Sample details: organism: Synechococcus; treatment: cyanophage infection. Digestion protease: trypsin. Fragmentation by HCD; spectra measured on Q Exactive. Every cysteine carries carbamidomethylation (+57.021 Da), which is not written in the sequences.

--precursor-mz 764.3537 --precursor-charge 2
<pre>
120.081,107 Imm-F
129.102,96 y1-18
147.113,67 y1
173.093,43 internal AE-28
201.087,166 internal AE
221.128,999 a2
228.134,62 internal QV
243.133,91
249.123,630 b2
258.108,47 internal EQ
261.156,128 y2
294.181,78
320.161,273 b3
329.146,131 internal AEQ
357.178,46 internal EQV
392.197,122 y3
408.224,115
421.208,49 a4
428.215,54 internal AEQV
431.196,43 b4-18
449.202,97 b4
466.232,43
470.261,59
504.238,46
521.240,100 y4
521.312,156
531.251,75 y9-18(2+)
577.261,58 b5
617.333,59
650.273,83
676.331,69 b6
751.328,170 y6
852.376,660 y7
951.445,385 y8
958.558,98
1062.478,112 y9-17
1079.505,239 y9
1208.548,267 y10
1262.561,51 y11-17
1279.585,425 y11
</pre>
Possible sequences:
  TFAEQVTTEEMNK (confidence 99%)
PTMs: none; Molecular formula: C64H102N16O25S; Error: +0.4 ppm; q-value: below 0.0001; Stretches of unproven order: T1-F2, T8-E9